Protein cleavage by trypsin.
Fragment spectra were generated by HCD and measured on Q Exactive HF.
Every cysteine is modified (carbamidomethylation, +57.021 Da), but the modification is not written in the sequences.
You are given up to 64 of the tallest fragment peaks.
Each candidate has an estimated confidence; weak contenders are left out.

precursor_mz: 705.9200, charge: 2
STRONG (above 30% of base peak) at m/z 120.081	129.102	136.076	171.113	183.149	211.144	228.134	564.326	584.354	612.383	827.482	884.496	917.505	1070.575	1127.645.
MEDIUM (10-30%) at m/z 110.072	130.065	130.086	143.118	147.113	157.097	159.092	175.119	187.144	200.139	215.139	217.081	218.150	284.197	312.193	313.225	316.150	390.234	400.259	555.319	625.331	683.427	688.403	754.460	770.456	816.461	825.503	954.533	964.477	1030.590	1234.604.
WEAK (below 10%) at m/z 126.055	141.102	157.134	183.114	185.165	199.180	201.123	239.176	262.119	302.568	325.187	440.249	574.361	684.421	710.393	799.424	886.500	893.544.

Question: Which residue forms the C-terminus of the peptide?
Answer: K (lysine).

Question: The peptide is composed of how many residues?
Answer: 14 residues long.

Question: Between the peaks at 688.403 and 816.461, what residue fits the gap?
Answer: The match is glutamine (Q): gap 128.058, residue mass 128.059.

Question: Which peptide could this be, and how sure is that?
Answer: GLLPITQNALTAAK
Confidence in the match: 0.99
Not ruled out: n/a

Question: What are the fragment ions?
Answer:
* 129.102 = y1-H2O
* 130.086 = y1-NH3
* 143.118 = a2
* 147.113 = y1
* 171.113 = b2
* 200.139 = y2-H2O
* 201.123 = y2-NH3
* 218.150 = y2
* 284.197 = b3
* 312.193 = PIT internal
* 390.234 = y4
* 440.249 = PITQ internal
* 555.319 = y11-H2O^2+
* 564.326 = y11^2+
* 574.361 = y6
* 625.331 = PITQNA internal
* 688.403 = y7
* 799.424 = y8-NH3
* 816.461 = y8
* 917.505 = y9
* 1030.590 = y10
* 1127.645 = y11

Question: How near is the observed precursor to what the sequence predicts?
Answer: The theoretical m/z is 705.9194, which gives an error of +0.9 ppm.

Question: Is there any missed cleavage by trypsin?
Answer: Zero missed sites.

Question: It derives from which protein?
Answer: Uncharacterized protein (GEV33_002357, A0A8J6LIT0), residues 2150 to 2163.

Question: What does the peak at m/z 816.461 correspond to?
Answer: The ion y8 accounts for m/z 816.461: the last 8 residues (QNALTAAK), charge 1+.